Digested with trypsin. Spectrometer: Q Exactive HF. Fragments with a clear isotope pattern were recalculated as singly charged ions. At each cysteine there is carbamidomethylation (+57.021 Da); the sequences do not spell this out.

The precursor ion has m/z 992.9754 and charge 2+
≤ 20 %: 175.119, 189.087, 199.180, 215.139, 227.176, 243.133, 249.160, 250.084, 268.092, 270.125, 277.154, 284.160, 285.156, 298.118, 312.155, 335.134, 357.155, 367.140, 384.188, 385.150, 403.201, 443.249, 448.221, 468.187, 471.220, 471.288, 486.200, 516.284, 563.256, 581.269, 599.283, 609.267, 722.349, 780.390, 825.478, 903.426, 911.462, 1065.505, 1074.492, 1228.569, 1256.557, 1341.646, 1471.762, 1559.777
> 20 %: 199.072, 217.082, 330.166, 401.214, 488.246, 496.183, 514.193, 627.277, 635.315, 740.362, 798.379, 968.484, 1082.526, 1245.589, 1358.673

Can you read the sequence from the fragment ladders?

The precursor's neutral mass is 1983.936 Da, given m/z 992.9754 and charge 2+.

y series read C-terminus first; origin at water plus a proton (19.018):
y1 175.119: +156.101 = R
y3 401.214: +226.095 = a gap (could be E + P, in either order)
y4 488.246: +87.032 = S
y5 635.315: +147.069 = F
y6 798.379: +163.064 = Y
y7 911.462: +113.083 = L/I
y8 968.484: +57.022 = G
y9 1082.526: +114.042 = N
y10 1245.589: +163.063 = Y
y11 1358.673: +113.084 = L/I
y12 1471.762: +113.089 = L/I
Last y ion to MH+: 513.18 = a gap that this step does not resolve

b series from the N-terminal end, starting value H+ (1.007):
b? 298.118: +297.111 = a gap that this step does not resolve
b? 385.150: +87.032 = S
b? 514.193: +129.043 = E
b? 627.277: +113.084 = L/I
b? 740.362: +113.085 = L/I
b? 903.426: +163.064 = Y
b? 1074.492: +171.066 = a gap (could be G + N, in either order)

Reading, N- to C-terminus: [297.111]SELLYNGLYFS[226.095]R (unresolved stretches are given as masses). L stands for leucine or isoleucine, which have the same mass.

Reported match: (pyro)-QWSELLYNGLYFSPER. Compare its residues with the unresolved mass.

Gap 297.111 -> (pyro)-QW (297.111)
Gap 226.095 -> PE (226.095)
Calculated mass 1983.937 Da; observed 1983.936 Da.

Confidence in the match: 0.99
Peak annotations: 175.119 (y1 +R); 401.214 (y3 +PE); 488.246 (y4 +S); 635.315 (y5 +F); 798.379 (y6 +Y); 911.462 (y7 +L); 968.484 (y8 +G); 1082.526 (y9 +N); 1245.589 (y10 +Y); 1358.673 (y11 +L); 1471.762 (y12 +L); 298.118 (b2 +(pyro)-QW); 385.150 (b3 +S); 514.193 (b4 +E); 627.277 (b5 +L); 740.362 (b6 +L); 903.426 (b7 +Y); 1074.492 (b9 +NG); 384.188 (y3-NH3); 471.220 (y4-NH3); 1065.505 (y9-NH3); 1228.569 (y10-NH3); 1341.646 (y11-NH3); 367.140 (b3-H2O); 496.183 (b4-H2O); 609.267 (b5-H2O); 722.349 (b6-H2O); 270.125 (a2); 357.155 (a3); 486.200 (a4); 599.283 (a5); 189.087 (internal SE-CO); 199.072 (internal SE-H2O); 199.180 (internal LL-CO); 215.139 (internal EL-CO); 217.082 (internal SE); 227.176 (internal LL); 243.133 (internal EL); 249.160 (internal LY-CO); 277.154 (internal LY); 285.156 (internal NGL); 312.155 (internal SEL-H2O); 330.166 (internal SEL); 335.134 (internal YNG); 443.249 (internal SELL); 448.221 (internal LYNG)